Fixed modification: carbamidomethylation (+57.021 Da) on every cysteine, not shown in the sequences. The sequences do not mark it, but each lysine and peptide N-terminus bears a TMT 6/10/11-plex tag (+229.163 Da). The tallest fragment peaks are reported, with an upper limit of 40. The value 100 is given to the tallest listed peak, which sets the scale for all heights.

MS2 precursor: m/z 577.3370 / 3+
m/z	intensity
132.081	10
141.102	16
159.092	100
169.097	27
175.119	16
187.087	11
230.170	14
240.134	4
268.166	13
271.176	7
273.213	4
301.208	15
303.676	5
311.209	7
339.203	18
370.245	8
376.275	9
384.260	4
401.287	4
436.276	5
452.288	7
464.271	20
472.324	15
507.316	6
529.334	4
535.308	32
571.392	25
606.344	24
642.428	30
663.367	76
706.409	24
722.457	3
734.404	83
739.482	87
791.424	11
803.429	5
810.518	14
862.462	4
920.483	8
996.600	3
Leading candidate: AYAAGAWAPAVALLR (99%)
Chemical formula: C79[13C]4H129N20[15N]O19
Precursor mass error: +0.8 ppm
Share of listed intensity explained: 92%
Backbone bonds with an ion: 13 of 14
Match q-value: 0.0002
Neutral mass: 1728.989 Da
Fragment ions:
- internal AP-28, 141.102
- imm W, 159.092
- internal AP, 169.097
- y1, 175.119
- intact tag, 230.170
- internal APA, 240.134
- internal PAV, 268.166
- y2-17, 271.176
- a1, 273.213
- b1, 301.208
- internal APAV, 339.203
- y7^2, 370.245
- y3-17, 384.260
- y3, 401.287
- a2, 436.276
- internal PAVAL, 452.288
- b2, 464.271
- y4, 472.324
- a3, 507.316
- b3, 535.308
- y5, 571.392
- b4, 606.344
- y6, 642.428
- b5, 663.367
- a6, 706.409
- y7-17, 722.457
- b6, 734.404
- y7, 739.482
- y8, 810.518
- b7, 920.483
- y9, 996.600

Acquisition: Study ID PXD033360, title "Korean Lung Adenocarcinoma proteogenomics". The sample comes from Homo sapiens. Digest: trypsin. Instrument: Q Exactive, HCD.